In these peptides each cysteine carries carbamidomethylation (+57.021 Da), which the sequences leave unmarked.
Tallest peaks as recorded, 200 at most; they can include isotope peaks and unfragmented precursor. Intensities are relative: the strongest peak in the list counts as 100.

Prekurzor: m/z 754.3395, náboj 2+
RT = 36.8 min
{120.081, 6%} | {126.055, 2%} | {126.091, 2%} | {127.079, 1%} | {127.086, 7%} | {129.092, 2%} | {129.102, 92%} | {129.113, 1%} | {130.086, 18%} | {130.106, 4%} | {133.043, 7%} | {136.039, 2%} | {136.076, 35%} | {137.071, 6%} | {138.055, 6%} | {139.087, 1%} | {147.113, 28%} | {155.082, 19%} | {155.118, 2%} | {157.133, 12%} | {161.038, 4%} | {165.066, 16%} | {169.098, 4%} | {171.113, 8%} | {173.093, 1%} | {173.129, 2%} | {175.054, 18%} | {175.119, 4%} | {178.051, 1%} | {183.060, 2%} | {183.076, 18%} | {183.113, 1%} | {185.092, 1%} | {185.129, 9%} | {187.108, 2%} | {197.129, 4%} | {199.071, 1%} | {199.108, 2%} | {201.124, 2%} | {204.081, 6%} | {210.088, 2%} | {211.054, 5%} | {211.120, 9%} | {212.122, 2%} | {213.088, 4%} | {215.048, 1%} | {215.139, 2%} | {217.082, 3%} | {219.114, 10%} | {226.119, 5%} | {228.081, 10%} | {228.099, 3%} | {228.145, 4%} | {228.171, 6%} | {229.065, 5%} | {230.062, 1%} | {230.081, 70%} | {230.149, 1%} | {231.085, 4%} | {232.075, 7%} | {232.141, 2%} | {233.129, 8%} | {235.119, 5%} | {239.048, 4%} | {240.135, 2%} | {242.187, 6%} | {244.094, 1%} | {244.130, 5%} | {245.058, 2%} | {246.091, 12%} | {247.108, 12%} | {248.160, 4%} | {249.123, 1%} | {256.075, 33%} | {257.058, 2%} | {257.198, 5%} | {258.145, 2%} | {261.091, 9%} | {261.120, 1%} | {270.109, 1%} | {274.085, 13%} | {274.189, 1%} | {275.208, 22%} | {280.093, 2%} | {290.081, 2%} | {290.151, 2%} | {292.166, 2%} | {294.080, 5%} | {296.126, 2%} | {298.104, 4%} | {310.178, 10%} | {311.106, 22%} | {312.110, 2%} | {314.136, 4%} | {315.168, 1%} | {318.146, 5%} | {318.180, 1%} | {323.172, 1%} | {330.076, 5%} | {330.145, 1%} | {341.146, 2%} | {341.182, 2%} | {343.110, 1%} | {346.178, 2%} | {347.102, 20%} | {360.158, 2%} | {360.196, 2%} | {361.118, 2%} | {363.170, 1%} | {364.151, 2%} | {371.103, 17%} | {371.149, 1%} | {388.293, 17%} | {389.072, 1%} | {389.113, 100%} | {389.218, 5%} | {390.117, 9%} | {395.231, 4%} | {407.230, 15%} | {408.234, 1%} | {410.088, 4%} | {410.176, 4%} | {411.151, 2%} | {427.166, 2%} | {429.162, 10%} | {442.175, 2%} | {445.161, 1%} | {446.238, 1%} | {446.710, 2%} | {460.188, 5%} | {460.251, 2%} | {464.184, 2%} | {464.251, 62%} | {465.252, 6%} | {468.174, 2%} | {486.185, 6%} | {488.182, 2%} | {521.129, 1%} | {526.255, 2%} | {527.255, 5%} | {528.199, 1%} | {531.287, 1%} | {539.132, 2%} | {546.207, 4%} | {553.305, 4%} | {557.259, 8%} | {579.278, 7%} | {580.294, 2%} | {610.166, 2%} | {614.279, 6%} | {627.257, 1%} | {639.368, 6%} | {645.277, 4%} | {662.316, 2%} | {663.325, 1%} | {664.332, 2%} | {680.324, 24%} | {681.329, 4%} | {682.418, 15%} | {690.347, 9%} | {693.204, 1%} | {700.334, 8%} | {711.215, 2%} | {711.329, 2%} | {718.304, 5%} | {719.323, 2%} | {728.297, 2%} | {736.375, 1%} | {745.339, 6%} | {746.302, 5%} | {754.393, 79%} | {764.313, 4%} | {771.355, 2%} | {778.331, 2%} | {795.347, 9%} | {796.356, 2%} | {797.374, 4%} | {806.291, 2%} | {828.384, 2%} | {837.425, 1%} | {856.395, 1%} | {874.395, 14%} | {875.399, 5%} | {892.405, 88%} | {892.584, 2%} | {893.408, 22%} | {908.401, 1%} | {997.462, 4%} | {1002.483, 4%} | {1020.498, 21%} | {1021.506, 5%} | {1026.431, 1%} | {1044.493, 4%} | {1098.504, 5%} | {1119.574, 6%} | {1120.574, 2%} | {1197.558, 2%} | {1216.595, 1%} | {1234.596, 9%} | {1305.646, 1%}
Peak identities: {"147.113": "y1", "310.178": "y2", "407.230": "y3", "464.251": "y4", "579.278": "y5", "680.324": "y6", "795.347": "y7", "892.405": "y8", "446.710": "y8^2+", "1020.498": "y9", "1119.574": "y10", "1234.596": "y11", "1305.646": "y12", "274.085": "b2", "389.113": "b3", "488.182": "b4", "129.102": "y1-H2O", "130.086": "y1-NH3", "292.166": "y2-H2O", "389.218": "y3-H2O", "446.238": "y4-H2O", "662.316": "y6-H2O", "778.331": "y7-NH3", "874.395": "y8-H2O", "1002.483": "y9-H2O", "1216.595": "y11-H2O", "256.075": "b2-H2O", "371.103": "b3-H2O", "1026.431": "b9-H2O", "175.054": "a1", "246.091": "a2", "361.118": "a3", "460.188": "a4", "745.339": "p-H2O^2+", "127.086": "int(GP-CO)", "155.082": "int(GP)", "185.092": "int(PD-CO)", "199.071": "int(DT-H2O)", "213.088": "int(PD)", "217.082": "int(DT)", "228.171": "int(VK)", "270.109": "int(DGP)", "296.126": "int(PDT-H2O)", "314.136": "int(PDT)", "318.146": "int(GPY)", "341.182": "int(KPD)", "429.162": "int(PDTD)", "486.185": "int(PDTDG)", "133.043": "imm C(cam)", "136.076": "imm Y", "130.106": "y1-H2O iso1", "390.117": "b3 iso1", "408.234": "y3 iso1", "465.252": "y4 iso1", "663.325": "y6-H2O iso1", "681.329": "y6 iso1", "796.356": "y7 iso1", "875.399": "y8-H2O iso1", "893.408": "y8 iso1", "1021.506": "y9 iso1", "1120.574": "y10 iso1"}
Candidate: (+42.01)-CADVKPDTDGPYK (confidence 85%)
Error: -1.1 ppm; Matched intensity: 53%; Backbone bonds with an ion: 12 of 12; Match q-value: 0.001; Residues the ladder does not order: none

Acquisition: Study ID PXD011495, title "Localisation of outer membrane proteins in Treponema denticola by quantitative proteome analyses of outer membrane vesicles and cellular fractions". This sample is of Treponema denticola ATCC 35405 origin. SDS-PAGE for 6 min, in-gel trypsin digestion, Orbitrap (Q Exactive) LC-MS/MS, label-free quantification with MaxQuant. The sample: strain: ATCC 35405. Digestion: trypsin. Instrument: Q Exactive, HCD.